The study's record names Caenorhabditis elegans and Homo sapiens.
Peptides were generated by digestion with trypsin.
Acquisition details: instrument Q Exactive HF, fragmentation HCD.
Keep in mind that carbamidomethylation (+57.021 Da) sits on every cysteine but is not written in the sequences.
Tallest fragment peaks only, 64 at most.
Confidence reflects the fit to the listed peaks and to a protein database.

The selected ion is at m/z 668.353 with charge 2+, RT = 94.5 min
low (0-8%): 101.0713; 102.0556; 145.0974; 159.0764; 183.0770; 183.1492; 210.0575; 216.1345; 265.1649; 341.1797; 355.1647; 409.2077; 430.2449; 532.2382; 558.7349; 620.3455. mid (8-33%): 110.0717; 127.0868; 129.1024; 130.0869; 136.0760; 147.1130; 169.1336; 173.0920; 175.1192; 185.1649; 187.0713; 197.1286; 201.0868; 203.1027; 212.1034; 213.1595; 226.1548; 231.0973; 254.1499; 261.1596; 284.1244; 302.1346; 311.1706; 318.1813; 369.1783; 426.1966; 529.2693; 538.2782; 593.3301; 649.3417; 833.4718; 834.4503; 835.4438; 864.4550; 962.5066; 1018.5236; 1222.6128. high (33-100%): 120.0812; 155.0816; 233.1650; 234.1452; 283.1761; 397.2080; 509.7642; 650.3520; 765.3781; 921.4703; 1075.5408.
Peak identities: [(147.1130, "y1+"), (234.1452, "y2+"), (397.2080, "y3+"), (593.3301, "y5+"), (650.3520, "y6+"), (765.3781, "y7+"), (864.4550, "y8+"), (921.4703, "y9+"), (1018.5236, "y10+"), (509.7642, "y10++"), (1075.5408, "y11+"), (538.2782, "y11++"), (1222.6128, "y12+"), (261.1596, "b2+"), (318.1813, "b3+"), (129.1024, "y1-H2O+"), (130.0869, "y1-NH3+"), (216.1345, "y2-H2O+"), (529.2693, "y11-H2O++"), (233.1650, "a2+"), (127.0868, "int GP-CO"), (155.0816, "int GP"), (169.1336, "int PV-CO"), (197.1286, "int PV"), (212.1034, "int GPG"), (254.1499, "int PGV"), (311.1706, "int GPGV"), (369.1783, "int PGVD"), (426.1966, "int PGVDG"), (120.0812, "Imm-F"), (136.0760, "Imm-Y")]
Potential peptides: {"IFGPGVDGPVYSK": 0.99}
Modified residues: none
Molecular formula: C63H94N14O18
Calculated mass: 1334.6871 Da
Backbone bonds with an ion: 11 of 12
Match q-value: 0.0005
Protein's organism: Caenorhabditis elegans
Order not shown by the fragments: P9-V10